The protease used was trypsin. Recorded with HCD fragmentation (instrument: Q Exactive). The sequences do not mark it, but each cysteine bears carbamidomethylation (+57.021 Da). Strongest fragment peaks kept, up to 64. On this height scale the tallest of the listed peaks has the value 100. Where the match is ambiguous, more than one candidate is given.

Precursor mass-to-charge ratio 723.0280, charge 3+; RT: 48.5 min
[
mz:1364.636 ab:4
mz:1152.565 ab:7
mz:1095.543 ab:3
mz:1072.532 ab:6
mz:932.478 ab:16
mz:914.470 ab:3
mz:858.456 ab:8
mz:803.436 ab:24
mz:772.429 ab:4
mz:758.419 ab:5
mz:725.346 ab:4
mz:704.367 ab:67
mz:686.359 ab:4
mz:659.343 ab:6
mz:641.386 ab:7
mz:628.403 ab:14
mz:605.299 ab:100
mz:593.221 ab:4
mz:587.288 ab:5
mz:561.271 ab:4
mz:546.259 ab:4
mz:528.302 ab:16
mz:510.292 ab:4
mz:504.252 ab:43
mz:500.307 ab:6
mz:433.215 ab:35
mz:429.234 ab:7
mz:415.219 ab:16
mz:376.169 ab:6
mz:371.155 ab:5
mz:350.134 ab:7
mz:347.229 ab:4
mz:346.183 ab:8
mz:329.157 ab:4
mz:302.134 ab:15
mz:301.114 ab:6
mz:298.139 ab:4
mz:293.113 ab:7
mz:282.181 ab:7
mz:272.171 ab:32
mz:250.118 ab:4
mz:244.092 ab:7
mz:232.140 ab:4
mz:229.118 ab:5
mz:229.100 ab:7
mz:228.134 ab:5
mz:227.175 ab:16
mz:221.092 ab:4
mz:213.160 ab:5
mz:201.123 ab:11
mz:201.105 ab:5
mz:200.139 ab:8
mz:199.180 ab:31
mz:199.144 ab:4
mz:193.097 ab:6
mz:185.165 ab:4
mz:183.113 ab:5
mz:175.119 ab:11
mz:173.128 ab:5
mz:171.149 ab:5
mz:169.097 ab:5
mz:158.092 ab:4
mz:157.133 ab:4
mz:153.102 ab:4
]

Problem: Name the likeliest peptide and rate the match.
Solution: LISDVLMNEGYEVVTASNGR
Reliability: 99%

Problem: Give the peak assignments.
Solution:
175.12,y1+
232.14,y2+
346.18,y3+
433.22,y4+
504.25,y5+
605.30,y6+
704.37,y7+
803.44,y8+
932.48,y9+
1095.54,y10+
1152.57,y11+
227.18,b2+
429.23,b4+
528.30,b5+
641.39,b6+
772.43,b7+
1072.53,b10+
1364.64,b12+
158.09,y1-NH3+
329.16,y3-NH3+
587.29,y6-H2O+
686.36,y7-H2O+
914.47,y9-H2O+
510.29,b5-H2O+
199.18,a2+
500.31,a5+
171.15,internal VV-CO
173.13,internal IS-CO
183.11,internal IS-H2O
185.17,internal VL-CO
193.10,internal GY-CO
199.14,internal VV
201.12,internal IS
213.16,internal VL
221.09,internal GY
229.12,internal EV
244.09,internal NE
293.11,internal YE
301.11,internal NEG
302.13,internal SDV
350.13,internal EGY
415.22,internal ISDV

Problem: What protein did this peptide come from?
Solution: Stage 0 sporulation protein A homolog (Cthe_1805, A3DGE7, Acetivibrio thermocellus), residues 18 to 37.

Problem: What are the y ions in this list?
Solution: y1, y2, y3, y4, y5, y6, y7, y8, y9, y10 and y11.

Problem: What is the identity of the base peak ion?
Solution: The ion y6+ accounts for m/z 605.299: the last 6 residues (TASNGR), charge 1+.